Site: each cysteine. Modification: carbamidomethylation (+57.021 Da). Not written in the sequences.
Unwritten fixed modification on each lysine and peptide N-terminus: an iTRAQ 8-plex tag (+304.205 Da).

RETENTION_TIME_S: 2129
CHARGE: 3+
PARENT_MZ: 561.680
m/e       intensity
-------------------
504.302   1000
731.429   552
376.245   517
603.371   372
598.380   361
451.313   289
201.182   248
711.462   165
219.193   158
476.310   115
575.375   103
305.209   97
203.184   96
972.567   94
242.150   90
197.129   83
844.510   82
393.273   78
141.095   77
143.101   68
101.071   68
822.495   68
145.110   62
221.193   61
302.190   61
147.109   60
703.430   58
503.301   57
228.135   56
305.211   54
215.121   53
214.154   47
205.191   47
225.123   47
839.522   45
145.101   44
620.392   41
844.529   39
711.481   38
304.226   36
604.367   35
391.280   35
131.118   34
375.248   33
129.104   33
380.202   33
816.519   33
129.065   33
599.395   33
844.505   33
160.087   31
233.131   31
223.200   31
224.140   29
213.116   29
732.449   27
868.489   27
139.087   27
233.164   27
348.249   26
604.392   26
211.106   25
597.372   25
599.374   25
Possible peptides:
  AQVQLQLFK, secure
Mods: only the fixed ones | Chemical formula: C64[13C]14H131N19[15N]2O19 | Calculated monoisotopic mass: 1682.0340 Da | Matched intensity: 63% | Bonds covered: 8 of 8 | Neutral mass: 1682.018 Da
Ions assigned: 101.07 Q immonium, 305.21 cleaved tag, 348.25 a(1), 376.25 b(1), 451.31 y(1), 476.31 a(2), 504.30 b(2), 575.38 a(3), 598.38 y(2), 603.37 b(3), 703.43 a(4), 711.46 y(3), 731.43 b(4), 816.52 a(5), 822.50 y(4)-NH3, 839.52 y(4), 844.51 b(5), 972.57 b(6)

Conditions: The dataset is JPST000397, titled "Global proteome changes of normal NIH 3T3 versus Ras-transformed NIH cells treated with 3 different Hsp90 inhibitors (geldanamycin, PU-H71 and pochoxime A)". Sample from Mus musculus. Conditions of this sample: material: cultured fibroblast cells; time: 24 h treatment; medium: DMEM with 10% fetal bovine serum; mixed in run: normal NIH-3T3 and Ras-transformed NIH-3T3 cells treated with vehicle (DMSO), geldanamycin, PU-H71 or pochoxime A. The digest was prepared with trypsin. The mass spectrometer was TripleTOF 5600.